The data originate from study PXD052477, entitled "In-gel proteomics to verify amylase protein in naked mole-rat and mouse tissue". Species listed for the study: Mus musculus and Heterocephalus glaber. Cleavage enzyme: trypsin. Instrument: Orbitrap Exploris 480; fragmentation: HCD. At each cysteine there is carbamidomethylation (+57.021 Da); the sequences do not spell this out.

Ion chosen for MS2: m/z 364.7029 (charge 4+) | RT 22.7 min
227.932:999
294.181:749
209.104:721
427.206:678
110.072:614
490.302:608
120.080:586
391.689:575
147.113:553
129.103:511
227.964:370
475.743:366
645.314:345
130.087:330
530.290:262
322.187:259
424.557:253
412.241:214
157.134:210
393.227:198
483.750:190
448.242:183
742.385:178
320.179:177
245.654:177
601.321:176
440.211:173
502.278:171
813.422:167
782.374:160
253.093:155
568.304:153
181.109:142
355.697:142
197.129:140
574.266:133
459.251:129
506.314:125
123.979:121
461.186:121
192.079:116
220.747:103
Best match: IAHALHAHDPVFK
Conf.: near certain, 99%
Modifications: none; Elemental formula: C68H102N20O16; Theoretical neutral mass: 1454.7783 Da; Precursor mass error: +2.9 ppm; Share of listed intensity explained: 59%; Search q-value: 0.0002; Species: Heterocephalus glaber; Residues the ladder does not order: H8-D9
What each peak is: imm H at 110.072 | imm F at 120.080 | y1-H2O at 129.103 | y1-NH3 at 130.087 | y1 at 147.113 | a2 at 157.134 | internal AH-CO at 181.109 | y3++ at 197.129 | internal AH at 209.104 | y4++ at 245.654 | internal HD at 253.093 | y2 at 294.181 | b3 at 322.187 | b4 at 393.227 | y11+++ at 424.557 | y12+++ at 448.242 | internal HAHD at 461.186 | y8++ at 475.743 | b9++ at 483.750 | y4 at 490.302 | b5 at 506.314 | y6 at 742.385 | y7 at 813.422